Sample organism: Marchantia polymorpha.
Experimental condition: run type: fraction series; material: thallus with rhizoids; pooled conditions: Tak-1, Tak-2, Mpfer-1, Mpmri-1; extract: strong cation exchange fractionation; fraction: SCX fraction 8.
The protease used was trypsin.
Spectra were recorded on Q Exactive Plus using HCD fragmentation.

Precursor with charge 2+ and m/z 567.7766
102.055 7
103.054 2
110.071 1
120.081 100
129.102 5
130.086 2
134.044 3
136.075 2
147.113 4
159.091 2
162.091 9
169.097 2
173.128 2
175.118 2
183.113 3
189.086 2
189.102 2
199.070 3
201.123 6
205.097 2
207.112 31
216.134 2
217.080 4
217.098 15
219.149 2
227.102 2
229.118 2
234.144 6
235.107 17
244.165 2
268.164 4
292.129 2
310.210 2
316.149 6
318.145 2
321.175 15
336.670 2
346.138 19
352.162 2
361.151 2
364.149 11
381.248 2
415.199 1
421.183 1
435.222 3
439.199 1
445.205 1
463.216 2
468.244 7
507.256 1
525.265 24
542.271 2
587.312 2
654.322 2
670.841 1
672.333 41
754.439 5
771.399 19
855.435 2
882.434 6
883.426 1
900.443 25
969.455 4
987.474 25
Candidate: FSEVFGFSSK - 99%
Modified residues: none | Chemical formula: C54H75N11O16 | Calculated monoisotopic mass: 1133.5393 Da | Precursor error: -0.6 ppm | Cleavages seen: 9 of 9 | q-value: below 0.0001 | From protein: Mg-protoporphyrin IX chelatase (AXG93_698s1030, A0A176VEP4) | Protein positions: 426-435 | Measured neutral mass: 1133.539 Da | Order not shown by the fragments: none
Identified fragments: imm F 120.081 | y6 672.333 | a2 207.112 | y8 900.443 | y9 987.474 | y5 525.265 | y7 771.399 | b3-H2O 346.138 | b2 235.107 | b2-H2O 217.098 | y3 321.175 | b3 364.149 | imm E 102.055 | y4 468.244 | y2 234.144 | SEV internal 316.149 | EV-CO internal 201.123 | y8-H2O 882.434 | y1-H2O 129.102 | y9-H2O 969.455 | y1 147.113 | SE internal 217.080 | SE-H2O internal 199.070 | a4 435.222 | b4 463.216 | EV internal 229.118 | SE-CO internal 189.086 | y6++ 336.670 | FG internal 205.097 | FGF internal 352.162 | y2-H2O 216.134 | GFS internal 292.129 | y1-NH3 130.086 | y6-H2O 654.322 | y5-H2O 507.256 | b4-H2O 445.205 | FGFS internal 439.199